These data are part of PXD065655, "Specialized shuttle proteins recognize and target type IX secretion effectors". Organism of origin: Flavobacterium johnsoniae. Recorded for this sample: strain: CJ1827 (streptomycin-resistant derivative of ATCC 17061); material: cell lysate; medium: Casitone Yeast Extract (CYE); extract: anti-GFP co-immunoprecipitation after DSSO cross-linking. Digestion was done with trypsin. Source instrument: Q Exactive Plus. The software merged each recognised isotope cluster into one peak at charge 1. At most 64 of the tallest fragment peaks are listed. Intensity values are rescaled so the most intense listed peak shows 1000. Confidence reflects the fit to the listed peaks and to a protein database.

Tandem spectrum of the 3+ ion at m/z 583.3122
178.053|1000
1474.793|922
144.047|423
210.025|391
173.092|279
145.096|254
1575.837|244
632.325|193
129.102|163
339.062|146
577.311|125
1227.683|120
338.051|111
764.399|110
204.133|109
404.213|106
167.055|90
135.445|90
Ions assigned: 204.133 -> y2 +GK, 404.213 -> y4 +AE, 632.325 -> y6 +LD, 1474.793 -> y13, 1575.837 -> y14 +T, 173.092 -> b2 +TA, 129.102 -> y1-H2O, 145.096 -> a2, 577.311 -> prec-H2O+++
Putative peptide: TATPQDKVFKLDAEGK [0.90]
Molecular formula: C77H126N20O26
Precursor mass error: -0.3 ppm
Matched intensity: 49%
Backbone bonds with an ion: 5 of 15
Protein match: S1/P1 Nuclease (Fjoh_2882, A5FFX0)
Position in protein: 227-242
Species: Flavobacterium johnsoniae
Order taken from the database: T1-A2, P4-K10, L11-D12, A13-E14, G15-K16